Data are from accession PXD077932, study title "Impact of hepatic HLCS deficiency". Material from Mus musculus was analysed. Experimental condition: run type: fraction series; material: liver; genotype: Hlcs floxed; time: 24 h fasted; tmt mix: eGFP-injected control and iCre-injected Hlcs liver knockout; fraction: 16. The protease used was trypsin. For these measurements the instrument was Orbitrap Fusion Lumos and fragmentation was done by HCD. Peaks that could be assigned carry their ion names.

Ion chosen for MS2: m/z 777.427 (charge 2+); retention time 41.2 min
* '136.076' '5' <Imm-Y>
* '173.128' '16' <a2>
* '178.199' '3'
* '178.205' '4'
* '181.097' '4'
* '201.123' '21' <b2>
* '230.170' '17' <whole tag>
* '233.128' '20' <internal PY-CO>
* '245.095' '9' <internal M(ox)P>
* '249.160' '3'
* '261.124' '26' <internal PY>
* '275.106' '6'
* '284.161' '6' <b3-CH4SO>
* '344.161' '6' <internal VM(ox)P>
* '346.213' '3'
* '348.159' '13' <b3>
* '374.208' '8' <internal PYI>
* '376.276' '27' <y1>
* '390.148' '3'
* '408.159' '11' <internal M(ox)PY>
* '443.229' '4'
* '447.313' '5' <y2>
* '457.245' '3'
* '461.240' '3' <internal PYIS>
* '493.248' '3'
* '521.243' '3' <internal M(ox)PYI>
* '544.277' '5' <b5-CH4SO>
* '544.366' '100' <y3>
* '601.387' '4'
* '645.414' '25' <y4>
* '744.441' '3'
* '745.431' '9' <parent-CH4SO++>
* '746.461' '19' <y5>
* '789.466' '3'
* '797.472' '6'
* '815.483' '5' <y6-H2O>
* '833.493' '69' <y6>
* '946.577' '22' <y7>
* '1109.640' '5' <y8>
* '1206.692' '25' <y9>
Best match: TVM(ox)PYISTTPAK(tmt)
Conf.: 99%
PTMs: oxidation on M3 and a TMT 6/10/11-plex tag on K12
Molecular formula: C67[13C]4H117N14[15N]O21S
Calculated monoisotopic mass: 1552.8374 Da
Intensity explained: 90%
Cleavages seen: 10 of 11
Organism: Mus musculus
Measured neutral mass: 1552.839 Da